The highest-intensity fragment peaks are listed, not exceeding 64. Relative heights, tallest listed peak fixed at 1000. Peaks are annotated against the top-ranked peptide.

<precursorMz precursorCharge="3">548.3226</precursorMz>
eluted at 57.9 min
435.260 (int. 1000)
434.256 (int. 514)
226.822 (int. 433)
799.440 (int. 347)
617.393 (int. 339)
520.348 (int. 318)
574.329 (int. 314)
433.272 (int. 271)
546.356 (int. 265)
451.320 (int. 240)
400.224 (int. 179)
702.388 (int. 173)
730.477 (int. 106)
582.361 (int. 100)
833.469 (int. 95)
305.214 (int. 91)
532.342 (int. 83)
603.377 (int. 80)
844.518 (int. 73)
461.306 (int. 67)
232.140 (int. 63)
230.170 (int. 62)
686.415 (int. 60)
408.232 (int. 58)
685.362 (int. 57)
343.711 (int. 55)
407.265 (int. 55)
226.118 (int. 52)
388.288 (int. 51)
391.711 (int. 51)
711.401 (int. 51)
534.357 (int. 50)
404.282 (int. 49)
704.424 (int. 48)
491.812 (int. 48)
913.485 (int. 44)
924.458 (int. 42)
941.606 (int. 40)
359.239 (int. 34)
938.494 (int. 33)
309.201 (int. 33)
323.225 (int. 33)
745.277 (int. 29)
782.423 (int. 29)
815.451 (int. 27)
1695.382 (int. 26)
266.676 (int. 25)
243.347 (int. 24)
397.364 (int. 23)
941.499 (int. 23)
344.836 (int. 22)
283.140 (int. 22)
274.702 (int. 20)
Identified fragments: 359.24 y3, 574.33 y6, 702.39 y7, 799.44 y8, 400.22 y8^2+, 913.49 y9, 433.27 b1, 546.36 b2, 617.39 b3, 730.48 b4, 844.52 b5, 685.36 y7-NH3, 391.71 y8-NH3^2+, 283.14 internal-PQG, 305.21 intact tag
Leading candidate: (tmtpro)-QLALNPQGSAAIR
How sure: 99%
Calculated mass: 1641.9487 Da
Share of listed intensity explained: 37%
Bonds covered: 8 of 12
From protein: Adventurous gliding motility protein U (Bd2374, Q6MKL4)
Location: 493-505
Organism: Bdellovibrio bacteriovorus
Observed mass: 1641.946 Da

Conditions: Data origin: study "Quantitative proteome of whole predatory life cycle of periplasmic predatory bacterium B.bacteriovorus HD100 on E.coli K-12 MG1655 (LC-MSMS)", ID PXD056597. Species of origin: Bdellovibrio bacteriovorus HD100. The sample: strain: HD100 and K-12 MG1655; material: cell pellet; genotype: wild type; medium: Ca/HEPES buffer. The proteins were cleaved with trypsin. Measurements were performed with Orbitrap Fusion Lumos as the instrument.